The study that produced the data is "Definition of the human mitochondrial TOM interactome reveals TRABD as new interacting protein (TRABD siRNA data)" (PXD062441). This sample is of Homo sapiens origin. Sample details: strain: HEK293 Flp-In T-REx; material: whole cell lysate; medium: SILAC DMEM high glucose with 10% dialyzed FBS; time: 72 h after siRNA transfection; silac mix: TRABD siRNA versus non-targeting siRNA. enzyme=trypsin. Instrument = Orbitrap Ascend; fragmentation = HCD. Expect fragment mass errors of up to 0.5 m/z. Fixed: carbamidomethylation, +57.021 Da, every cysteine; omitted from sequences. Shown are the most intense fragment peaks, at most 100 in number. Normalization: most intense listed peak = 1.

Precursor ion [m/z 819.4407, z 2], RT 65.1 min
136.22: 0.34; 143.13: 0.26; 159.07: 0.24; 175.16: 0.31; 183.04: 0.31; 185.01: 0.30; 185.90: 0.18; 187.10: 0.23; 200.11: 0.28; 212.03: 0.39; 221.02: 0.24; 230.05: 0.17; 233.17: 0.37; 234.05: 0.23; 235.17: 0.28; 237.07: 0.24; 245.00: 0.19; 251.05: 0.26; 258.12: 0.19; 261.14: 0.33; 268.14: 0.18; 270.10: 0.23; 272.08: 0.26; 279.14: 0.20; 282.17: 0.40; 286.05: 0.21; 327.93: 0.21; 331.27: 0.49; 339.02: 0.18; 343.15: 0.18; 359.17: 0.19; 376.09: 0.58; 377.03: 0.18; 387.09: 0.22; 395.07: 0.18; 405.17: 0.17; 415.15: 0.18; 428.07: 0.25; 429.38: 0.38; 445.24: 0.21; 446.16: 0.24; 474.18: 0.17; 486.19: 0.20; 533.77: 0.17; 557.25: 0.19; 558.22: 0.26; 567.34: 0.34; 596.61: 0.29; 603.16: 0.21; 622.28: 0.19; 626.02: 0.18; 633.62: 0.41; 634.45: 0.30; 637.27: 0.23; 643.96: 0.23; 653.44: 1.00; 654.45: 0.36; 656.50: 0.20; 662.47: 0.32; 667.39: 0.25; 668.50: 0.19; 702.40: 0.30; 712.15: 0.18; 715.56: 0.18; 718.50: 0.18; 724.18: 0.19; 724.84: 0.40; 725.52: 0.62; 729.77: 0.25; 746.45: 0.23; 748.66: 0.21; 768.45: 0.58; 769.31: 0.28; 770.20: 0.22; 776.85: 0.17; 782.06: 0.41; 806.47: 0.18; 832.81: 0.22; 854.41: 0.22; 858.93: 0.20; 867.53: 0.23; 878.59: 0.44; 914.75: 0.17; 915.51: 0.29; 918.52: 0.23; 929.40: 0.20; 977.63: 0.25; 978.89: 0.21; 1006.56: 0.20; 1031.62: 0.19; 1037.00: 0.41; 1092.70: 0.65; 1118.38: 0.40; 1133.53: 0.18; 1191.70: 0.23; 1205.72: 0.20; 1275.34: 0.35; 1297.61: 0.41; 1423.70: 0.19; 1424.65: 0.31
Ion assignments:
mz,ion
185.01,y1
282.17,y2
662.47,y6
878.59,y8
977.63,y9
1092.70,y10
1205.72,y11
286.05,b3
268.14,b3-H2O
415.15,b4-H2O
143.13,a2
258.12,a3
Top hit: IGDFIDVSEGPLIPR[Label:13C(6)15N(4)] [fairly high]
Modified residues: a heavy SILAC label on R15
Precursor mass error: -1.9 ppm
Matched intensity: 13%
Bond coverage: 8 of 14
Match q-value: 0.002
Order taken from the database: I1-D3, S8-E9, G10-I13